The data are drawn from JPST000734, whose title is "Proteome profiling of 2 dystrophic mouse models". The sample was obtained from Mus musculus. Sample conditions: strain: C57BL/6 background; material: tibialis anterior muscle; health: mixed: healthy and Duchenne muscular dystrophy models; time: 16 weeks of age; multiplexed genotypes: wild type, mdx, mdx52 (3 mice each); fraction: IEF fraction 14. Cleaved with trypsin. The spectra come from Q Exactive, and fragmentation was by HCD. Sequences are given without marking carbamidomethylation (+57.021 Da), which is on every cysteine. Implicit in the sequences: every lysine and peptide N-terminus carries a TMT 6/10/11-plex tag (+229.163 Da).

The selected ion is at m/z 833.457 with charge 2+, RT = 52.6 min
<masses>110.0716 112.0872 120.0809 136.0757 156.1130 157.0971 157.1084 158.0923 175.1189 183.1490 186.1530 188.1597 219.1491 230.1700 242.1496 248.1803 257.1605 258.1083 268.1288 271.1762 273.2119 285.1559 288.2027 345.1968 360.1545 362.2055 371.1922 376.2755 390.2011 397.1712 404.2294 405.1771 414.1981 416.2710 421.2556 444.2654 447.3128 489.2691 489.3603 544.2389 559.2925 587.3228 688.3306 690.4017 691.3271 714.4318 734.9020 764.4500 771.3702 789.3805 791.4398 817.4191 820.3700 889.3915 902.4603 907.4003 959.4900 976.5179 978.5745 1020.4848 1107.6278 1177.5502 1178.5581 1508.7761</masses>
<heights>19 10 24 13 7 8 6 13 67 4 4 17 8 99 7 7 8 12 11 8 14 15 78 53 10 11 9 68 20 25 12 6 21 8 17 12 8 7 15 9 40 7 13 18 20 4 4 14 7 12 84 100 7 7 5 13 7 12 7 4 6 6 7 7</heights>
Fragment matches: intact tag 230.1700, b1 345.1968, y1 376.2755, a2 416.2710, b2 444.2654, y2 489.3603, b3 559.2925, b4 688.3306, y3-NH3 690.4017, y4 764.4500, b5-H2O 771.3702, b5 789.3805, b6 902.4603, b7 959.4900, y6 978.5745, y7 1107.6278, b8 1177.5502, b8 M+1 1178.5581
Proposed peptide: DVDETIGW[+31.9898]IK (prob. 0.90)
PTMs: dioxidation on W8
Formula: C69[13C]8H122N14[15N]2O24
Calculated mass: 1664.9027 Da
Backbone bonds with an ion: 9 of 9
Source protein: Spectrin alpha chain, non-erythrocytic 1 (Sptan1, P16546)
Location: 263-272
Protein's organism: Mus musculus
Precursor neutral mass: 1664.899 Da
Residues the ladder does not order: none